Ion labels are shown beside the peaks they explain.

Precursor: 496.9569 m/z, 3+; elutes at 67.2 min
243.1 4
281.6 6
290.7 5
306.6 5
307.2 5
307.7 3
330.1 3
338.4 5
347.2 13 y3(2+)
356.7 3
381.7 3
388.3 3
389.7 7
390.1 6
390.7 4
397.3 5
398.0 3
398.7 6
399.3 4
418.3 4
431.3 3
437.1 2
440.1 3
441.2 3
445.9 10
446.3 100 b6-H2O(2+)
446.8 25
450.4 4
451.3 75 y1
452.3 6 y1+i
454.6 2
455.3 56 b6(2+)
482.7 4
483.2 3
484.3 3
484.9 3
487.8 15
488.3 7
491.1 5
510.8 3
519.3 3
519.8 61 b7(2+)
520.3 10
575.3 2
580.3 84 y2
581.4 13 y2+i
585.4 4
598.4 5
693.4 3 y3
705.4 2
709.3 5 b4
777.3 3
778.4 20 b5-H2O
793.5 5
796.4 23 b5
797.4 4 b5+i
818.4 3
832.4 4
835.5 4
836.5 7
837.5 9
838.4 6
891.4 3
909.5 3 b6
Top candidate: [TMTpro]-AFDASLEK[TMTpro] (0.90)
Modified residues: a TMTpro tag on the N-terminus and a TMTpro tag on K8
Elemental formula: C55[13C]14H111N11[15N]4O20
Theoretical neutral mass: 1487.8481 Da
Error: +0.5 ppm
Intensity explained: 65%
Bonds covered: 4 of 7
Source protein: Oxidoreductase of aldo/keto reductase family, subgroup 1 (KY5_6893c, A0A291QJL5)
Observed mass: 1487.849 Da
Stretches of unproven order: A1-A4

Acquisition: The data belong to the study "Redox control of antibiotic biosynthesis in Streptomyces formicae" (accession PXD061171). Derived from Streptomyces formicae. Digestion protease: trypsin. Instrument: Orbitrap Eclipse, CID. Fragment tolerance: 0.5 m/z.